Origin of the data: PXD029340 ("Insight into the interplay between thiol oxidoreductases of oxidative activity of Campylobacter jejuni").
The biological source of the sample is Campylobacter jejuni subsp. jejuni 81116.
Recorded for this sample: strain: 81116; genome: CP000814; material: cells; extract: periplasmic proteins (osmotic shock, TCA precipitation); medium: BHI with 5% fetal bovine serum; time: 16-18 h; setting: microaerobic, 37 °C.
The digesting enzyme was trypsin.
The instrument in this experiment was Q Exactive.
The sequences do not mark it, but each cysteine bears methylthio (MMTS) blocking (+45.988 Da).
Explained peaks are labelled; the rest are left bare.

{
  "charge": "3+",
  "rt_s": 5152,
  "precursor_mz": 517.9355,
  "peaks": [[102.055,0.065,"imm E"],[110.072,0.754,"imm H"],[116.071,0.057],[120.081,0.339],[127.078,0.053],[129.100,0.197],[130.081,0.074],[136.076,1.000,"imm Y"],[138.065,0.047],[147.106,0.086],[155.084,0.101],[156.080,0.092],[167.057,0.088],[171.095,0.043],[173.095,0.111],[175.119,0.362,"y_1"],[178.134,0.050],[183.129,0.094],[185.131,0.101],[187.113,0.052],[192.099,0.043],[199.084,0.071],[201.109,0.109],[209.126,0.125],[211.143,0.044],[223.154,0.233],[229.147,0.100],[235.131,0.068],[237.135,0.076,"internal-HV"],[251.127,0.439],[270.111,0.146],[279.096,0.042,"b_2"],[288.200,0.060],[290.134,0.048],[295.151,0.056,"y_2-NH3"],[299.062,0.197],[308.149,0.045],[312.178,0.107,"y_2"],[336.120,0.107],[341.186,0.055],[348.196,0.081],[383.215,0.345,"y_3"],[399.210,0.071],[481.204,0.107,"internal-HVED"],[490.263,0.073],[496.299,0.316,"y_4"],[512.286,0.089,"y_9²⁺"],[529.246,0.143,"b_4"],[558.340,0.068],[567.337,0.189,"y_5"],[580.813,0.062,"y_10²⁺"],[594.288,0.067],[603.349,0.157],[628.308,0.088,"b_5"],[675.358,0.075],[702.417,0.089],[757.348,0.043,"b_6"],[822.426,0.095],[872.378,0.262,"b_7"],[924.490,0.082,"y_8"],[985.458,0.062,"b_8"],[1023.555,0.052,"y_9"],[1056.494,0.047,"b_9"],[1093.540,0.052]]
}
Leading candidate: DYIHVEDLALAHR 99%
PTMs: none | Elemental formula: C69H106N20O21 | Bonds covered: 11 of 12 | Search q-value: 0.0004 | Stretches of unproven order: D1-Y2